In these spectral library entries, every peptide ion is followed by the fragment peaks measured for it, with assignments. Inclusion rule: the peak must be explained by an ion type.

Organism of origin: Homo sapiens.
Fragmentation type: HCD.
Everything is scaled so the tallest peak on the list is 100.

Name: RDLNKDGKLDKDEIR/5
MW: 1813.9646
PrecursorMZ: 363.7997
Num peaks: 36
175.119 23 y1
186.124 11 internal-GK
244.128 5 internal-KD
255.110 7 b2-NH3
272.135 100 b2
288.203 34 y2
305.667 6 b5-NH3(2+)
322.175 6 y5-NH3(2+)
330.687 14 y5(2+)
357.223 10 a3
358.537 24 y9(3+)
360.394 15 parent-NH3(5+)
360.595 20 parent-NH3(5+) M+1
360.798 9 parent-NH3(5+) M+2
371.695 29 b6(2+)
385.219 27 b3
388.200 33 y6(2+)
396.875 8 y10(3+)
399.236 5 y3-H2O
400.204 6 b7(2+)
414.236 6 internal-DGKL
417.246 25 y3
429.244 5 internal-KDGK
435.738 6 y7-H2O(2+)
439.576 11 y11(3+)
444.743 28 y7(2+)
455.740 5 b8-NH3(2+)
464.254 7 b8(2+)
466.915 6 b12(3+)
499.262 14 b4
532.272 46 y4
537.297 6 y9(2+)
594.814 15 y10(2+)
658.868 9 y11(2+)
660.367 12 y5
775.392 16 y6
Reliability: firm

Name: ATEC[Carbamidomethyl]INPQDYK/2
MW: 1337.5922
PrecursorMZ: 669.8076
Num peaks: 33
102.056 18 imm. E
129.103 34 y1-H2O
130.087 21 y1-NH3
133.044 26 imm. C(cam)
136.076 14 imm. Y
145.098 28 a2
147.114 36 y1
155.082 41 b2-H2O
173.093 28 b2
203.104 9 internal-TE-CO
213.088 9 internal-TE-H2O
226.120 11 internal-PQ
228.136 8 internal-IN
231.098 12 internal-TE
246.129 16 internal-C[Carbamidomethyl]I-CO
272.072 17 internal-EC[Carbamidomethyl]-H2O
274.123 8 internal-C[Carbamidomethyl]I
284.126 27 b3-H2O
290.083 24 internal-EC[Carbamidomethyl]
302.136 15 b3
310.178 31 y2
341.148 26 internal-PQD
425.204 16 y3
455.190 14 internal-NPQD
462.169 11 b4
504.209 8 internal-PQDY
553.264 7 y4
650.318 100 y5
747.341 10 y6-NH3
764.363 51 y6
877.448 28 y7
1037.477 22 y8
1166.532 9 y9
Reliability: firm

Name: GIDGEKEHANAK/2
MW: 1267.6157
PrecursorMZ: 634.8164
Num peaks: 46
110.072 13 imm. H
129.103 38 y1-H2O
130.087 12 y1-NH3
143.118 100 a2
147.113 21 y1
171.113 34 b2
200.140 7 y2-H2O
218.150 26 y2
286.140 15 b3
315.167 12 y3-NH3
332.193 36 y3
399.217 12 y7(2+)
403.231 34 y4
433.705 8 b8(2+)
444.209 10 a5
469.222 9 b9(2+)
472.202 10 b5
483.244 10 y9-H2O(2+)
483.739 9 y9-NH3(2+)
492.249 86 y9(2+)
526.245 40 b10(2+)
540.290 34 y5
540.758 10 y10-H2O(2+)
549.763 81 y10(2+)
561.763 31 b11(2+)
606.304 7 y11(2+)
625.812 44 parent-H2O(2+)
651.323 10 y6-H2O
652.310 10 y6-NH3
669.333 29 y6
711.337 12 b7-H2O
729.341 15 b7
797.427 36 y7
838.401 9 a8
866.397 18 b8
909.443 7 y8-NH3
926.468 9 y8
937.442 18 b9
966.465 6 y9-NH3
983.490 27 y9
1034.453 6 b10-NH3
1051.487 16 b10
1080.503 8 y10-H2O
1081.493 13 y10-NH3
1098.520 57 y10
1122.517 16 b11
Reliability: firm